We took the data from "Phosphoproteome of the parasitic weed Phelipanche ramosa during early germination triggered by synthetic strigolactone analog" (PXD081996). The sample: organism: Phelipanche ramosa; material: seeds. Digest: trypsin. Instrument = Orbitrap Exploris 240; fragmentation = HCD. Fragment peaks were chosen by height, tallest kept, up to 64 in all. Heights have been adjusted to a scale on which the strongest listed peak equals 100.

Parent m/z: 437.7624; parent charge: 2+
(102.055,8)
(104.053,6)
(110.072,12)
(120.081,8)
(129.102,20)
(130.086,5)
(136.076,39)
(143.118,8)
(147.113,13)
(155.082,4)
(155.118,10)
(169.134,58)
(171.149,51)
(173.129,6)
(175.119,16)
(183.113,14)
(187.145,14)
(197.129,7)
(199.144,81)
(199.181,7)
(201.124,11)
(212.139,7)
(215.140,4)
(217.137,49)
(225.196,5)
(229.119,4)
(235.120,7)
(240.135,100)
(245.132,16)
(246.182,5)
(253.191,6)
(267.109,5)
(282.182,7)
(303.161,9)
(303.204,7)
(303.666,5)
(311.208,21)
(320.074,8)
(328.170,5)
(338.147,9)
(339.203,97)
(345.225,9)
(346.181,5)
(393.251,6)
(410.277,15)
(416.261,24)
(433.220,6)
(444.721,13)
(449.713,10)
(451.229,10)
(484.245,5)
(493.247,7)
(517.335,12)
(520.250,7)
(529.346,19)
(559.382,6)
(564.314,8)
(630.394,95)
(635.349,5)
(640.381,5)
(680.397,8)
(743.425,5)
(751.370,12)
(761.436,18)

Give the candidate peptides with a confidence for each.
LMTLAGLR
Estimated confidence: firm
Next best: none

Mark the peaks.
104.053 (M immonium), 175.119 (y1), 217.137 (a2), 245.132 (b2), 328.170 (b3-H2O), 345.225 (y3), 346.181 (b3), 416.261 (y4), 529.346 (y5), 630.394 (y6), 743.425 (y7-H2O), 761.436 (y7)

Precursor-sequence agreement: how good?
Error -0.4 ppm vs. calculated m/z 437.7626.

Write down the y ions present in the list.
y1, y3, y4, y5, y6 and y7.